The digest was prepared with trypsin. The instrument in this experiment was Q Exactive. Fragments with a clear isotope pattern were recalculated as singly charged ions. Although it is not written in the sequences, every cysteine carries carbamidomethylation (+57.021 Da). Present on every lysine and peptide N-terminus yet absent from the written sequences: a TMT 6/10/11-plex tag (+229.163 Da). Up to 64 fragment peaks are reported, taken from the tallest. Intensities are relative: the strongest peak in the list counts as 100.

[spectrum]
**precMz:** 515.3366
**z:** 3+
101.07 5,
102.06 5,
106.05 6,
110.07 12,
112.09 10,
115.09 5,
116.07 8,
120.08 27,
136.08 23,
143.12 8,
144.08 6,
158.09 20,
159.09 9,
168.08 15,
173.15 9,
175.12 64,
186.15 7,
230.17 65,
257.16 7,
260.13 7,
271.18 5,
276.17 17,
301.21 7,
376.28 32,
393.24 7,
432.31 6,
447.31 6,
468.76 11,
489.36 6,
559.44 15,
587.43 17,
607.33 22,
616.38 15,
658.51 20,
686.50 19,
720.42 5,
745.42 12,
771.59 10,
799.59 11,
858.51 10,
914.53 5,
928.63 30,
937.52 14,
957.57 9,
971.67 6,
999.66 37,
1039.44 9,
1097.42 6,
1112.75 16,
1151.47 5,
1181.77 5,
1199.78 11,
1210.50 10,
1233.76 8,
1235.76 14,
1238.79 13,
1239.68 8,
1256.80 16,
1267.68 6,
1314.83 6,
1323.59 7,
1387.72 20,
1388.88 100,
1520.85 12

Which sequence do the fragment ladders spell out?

The precursor has m/z 515.3366 and charge 3+, which gives a neutral mass of 1542.988 Da.

In the y series, reading runs from the C-terminus and begins at water plus a proton (19.018):
y1 175.12: +156.10 = R
y ion 616.38: +441.26 = residues left unassigned
y ion 745.42: +129.04 = E
y ion 858.51: +113.09 = L/I
y ion 957.57: +99.06 = V
From the final y ion to the whole peptide (MH+): 586.43 = K(+229.16) with the terminal +229.16

b series read N-terminus first; origin at a proton (1.007):
b1 587.43: +586.42 = K(+229.16) with the terminal +229.16
b2 686.50: +99.07 = V
b3 799.59: +113.09 = L/I
b4 928.63: +129.04 = E
b5 999.66: +71.03 = A
b6 1112.75: +113.09 = L/I
b7 1199.78: +87.03 = S
b8 1256.80: +57.02 = G
Beyond the last b ion, up to the whole peptide (MH+, less water): 269.18 = a gap that may be L/I + R (this step gives no order)

Across the two ladders, b 1256.80 to the complement of y 175.12: 113.08 = L/I

The matching peptide is KVIEALSGIR; 1542.986 Da is its calculated mass. The mass differences alone cannot distinguish L from I.

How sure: 0.99
Marked peaks: y1 175.12 | y6 616.38 | y7 745.42 | y8 858.51 | y9 957.57 | b1 587.43 | b2 686.50 | b3 799.59 | b4 928.63 | b5 999.66 | b6 1112.75 | b7 1199.78 | b8 1256.80 | y1-NH3 158.09 | y2-NH3 271.18 | b7-H2O 1181.77 | b8-H2O 1238.79 | a1 559.44 | a2 658.51 | a3 771.59 | a5 971.67 | E immonium 102.06 | R-NH3 immonium 112.09 | whole tag 230.17